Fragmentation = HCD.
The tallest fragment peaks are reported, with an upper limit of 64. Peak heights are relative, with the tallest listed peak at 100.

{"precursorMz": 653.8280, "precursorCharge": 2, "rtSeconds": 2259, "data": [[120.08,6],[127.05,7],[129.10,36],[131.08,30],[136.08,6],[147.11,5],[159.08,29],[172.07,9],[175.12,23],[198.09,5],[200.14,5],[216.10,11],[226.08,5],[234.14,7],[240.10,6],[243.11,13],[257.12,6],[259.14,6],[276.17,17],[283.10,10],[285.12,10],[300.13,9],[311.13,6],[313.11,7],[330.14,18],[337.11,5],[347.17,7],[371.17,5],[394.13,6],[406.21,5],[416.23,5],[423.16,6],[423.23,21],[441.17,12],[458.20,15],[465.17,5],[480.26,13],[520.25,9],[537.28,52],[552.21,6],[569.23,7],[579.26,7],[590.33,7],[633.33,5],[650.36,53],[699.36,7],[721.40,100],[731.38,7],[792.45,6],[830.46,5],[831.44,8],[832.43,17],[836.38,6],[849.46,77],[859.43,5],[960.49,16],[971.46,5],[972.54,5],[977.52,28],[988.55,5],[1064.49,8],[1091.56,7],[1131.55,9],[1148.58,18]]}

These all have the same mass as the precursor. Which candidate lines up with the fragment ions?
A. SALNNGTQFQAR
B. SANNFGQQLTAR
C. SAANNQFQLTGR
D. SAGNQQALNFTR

D = SAGNQQALNFTR.

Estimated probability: 0.99
Fragment annotation:
  721.40 y6
  849.46 y7
  650.36 y5
  537.28 y4
  131.08 a2
  159.08 b2
  977.52 y8
  175.12 y1
  423.23 y3
  330.14 b4
  1148.58 y10
  832.43 y7-NH3
  276.17 y2
  960.49 y8-NH3
  458.20 b5
  243.11 int(NQ)
  480.26 y8-H2O++
  441.17 b5-NH3
  216.10 b3
  520.25 y4-NH3
  1131.55 y10-NH3
  172.07 int(GN)
  300.13 int(GNQ)
  831.44 y7-H2O
  1091.56 y9
  313.11 b4-NH3
  569.23 b6-NH3
  259.14 y2-NH3
  257.12 int(QQ)
  120.08 immonium F
  406.21 y3-NH3
  371.17 int(NQQ)
  633.33 y5-NH3
  198.09 b3-H2O
  416.23 y7-H2O++